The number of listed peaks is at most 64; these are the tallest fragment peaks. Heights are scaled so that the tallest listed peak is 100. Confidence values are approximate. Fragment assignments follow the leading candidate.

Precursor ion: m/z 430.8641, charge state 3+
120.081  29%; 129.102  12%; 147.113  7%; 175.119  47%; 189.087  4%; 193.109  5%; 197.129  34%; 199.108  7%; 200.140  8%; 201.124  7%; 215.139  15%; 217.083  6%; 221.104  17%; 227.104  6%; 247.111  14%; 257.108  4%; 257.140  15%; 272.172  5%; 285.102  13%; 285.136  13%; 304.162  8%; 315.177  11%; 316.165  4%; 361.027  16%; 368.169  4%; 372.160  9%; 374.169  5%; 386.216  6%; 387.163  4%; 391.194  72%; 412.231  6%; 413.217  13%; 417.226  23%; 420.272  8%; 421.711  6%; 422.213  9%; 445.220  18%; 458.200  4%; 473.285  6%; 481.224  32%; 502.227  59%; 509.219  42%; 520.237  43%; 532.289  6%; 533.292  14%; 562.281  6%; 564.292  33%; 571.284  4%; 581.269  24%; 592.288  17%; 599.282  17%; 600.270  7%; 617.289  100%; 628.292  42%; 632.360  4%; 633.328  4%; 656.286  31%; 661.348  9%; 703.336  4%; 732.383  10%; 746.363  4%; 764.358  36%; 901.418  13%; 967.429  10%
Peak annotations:
y1	175.119
y2	304.162
y3	391.194
y4	520.237
y5	617.289
y6	764.358
y7	901.418
y9²⁺	581.269
y3-NH3	374.169
y4-H2O	502.227
y5-H2O	599.282
b3-H2O	372.160
b4-H2O	509.219
b5-H2O	656.286
a2	215.139
internal ES-CO	189.087
internal PE-CO	199.108
internal ES	217.083
internal PE	227.104
internal M[Oxidation]H-CO	257.108
internal HF-CO	257.140
internal M[Oxidation]H	285.102
internal HF	285.136
imm F	120.081
First choice: ELM[Oxidation]HFPESER
Est. probability: 99%
Not ruled out: none found
Mods: oxidation on M3
Mass error: -0.4 ppm
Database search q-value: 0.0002
Residues whose order the peaks leave open: L2-M3
Apparently also in the isolation window: RDDALNR/2 at m/z 430.22, with b3 387.163, b4 458.200, y4 473.285, b5 571.284, y6 703.336

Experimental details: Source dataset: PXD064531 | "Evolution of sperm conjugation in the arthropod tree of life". Sample conditions: organism: Cuerna striata; material: spermatostyles (pooled from several males); extract: SDS-PAGE gel slice, in-gel tryptic digest; fraction: gel slice 2. For digestion, trypsin was used. MS instrument: Orbitrap Fusion Lumos.